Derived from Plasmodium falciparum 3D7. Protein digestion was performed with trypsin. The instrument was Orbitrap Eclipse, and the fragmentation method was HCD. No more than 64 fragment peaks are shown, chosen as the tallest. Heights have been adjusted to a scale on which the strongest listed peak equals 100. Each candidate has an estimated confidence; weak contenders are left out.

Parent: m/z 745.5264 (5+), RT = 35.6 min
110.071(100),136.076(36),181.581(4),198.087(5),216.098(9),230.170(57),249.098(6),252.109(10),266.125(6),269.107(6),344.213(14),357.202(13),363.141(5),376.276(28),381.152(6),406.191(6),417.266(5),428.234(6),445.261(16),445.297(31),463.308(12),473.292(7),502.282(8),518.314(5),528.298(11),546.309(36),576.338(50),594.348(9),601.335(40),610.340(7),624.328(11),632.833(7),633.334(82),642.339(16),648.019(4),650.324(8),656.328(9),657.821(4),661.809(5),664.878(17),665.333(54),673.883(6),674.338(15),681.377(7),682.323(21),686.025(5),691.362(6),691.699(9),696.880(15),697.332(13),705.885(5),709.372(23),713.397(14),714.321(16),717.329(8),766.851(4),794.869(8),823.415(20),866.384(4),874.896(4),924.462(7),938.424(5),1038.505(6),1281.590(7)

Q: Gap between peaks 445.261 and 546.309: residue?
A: The residue matching the gap of 101.048 is threonine (T), residue mass 101.048.

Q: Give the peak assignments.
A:
- y1 +K[TMT6plex], 376.276
- y4^2 +HMS[Phospho], 406.191
- b1 +[TMT6plex]-N, 344.213
- b2 +T, 445.261
- b3 +T, 546.309
- b4 +Y, 709.372
- b5 +N, 823.415
- b6 +T, 924.462
- b7 +N, 1038.505
- b9 +NE, 1281.590
- b11^2 +HN, 766.851
- b14^2 +TNQ, 938.424
- y2-H3PO4, 445.297
- y3-H3PO4, 576.338
- y4-H3PO4, 713.397
- y4-H3PO4^2, 357.202
- y9-H3PO4^2, 661.809
- b2-NH3, 428.234
- b3-H2O, 528.298
- b4-H2O, 691.362
- a2, 417.266
- a3, 518.314
- a4, 681.377
- int. NT-H2O, 198.087
- int. NT, 216.098
- int. HN, 252.109
- int. HQ, 266.125
- int. HM, 269.107
- int. NEH-H2O, 363.141
- int. NEH, 381.152
- immonium H, 110.071
- immonium Y, 136.076
- intact tag, 230.170

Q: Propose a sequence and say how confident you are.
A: [TMT6plex]-NTTYNTNNEHNTNQYHQDNENHHMS[Phospho]K[TMT6plex]
Confidence: very strong, 99%
Lower-ranked matches: n/a

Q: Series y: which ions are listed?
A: y1 and y4.

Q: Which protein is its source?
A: TFIIS central domain-containing protein, putative (PF3D7_1127800, Q8II85), residues 1320 to 1345.

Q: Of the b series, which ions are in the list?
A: b1, b2, b3, b4, b5, b6, b7, b9, b11 and b14.